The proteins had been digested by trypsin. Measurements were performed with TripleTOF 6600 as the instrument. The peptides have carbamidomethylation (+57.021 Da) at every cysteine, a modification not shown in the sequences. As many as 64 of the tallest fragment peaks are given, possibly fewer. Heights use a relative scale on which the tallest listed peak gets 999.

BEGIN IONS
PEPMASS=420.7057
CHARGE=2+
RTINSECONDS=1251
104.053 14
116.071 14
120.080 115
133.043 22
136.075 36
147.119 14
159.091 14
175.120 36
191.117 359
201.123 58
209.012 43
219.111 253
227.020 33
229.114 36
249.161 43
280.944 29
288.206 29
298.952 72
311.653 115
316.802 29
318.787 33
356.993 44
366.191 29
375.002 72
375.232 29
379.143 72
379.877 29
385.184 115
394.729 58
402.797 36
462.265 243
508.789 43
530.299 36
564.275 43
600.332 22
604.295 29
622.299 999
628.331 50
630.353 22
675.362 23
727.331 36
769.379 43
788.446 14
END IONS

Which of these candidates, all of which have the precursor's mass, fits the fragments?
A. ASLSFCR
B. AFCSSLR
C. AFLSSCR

AFCSSLR, candidate B.

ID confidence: 99%
Matched peaks: {"F immonium": 120.080, "C(cam) immonium": 133.043, "y1": 175.120, "a2": 191.117, "int(SL)": 201.123, "b2": 219.111, "y2": 288.206, "y5^2": 311.653, "y3": 375.232, "b3": 379.143, "y6^2": 385.184, "y4": 462.265, "y5-H2O": 604.295, "y5": 622.299, "y6": 769.379}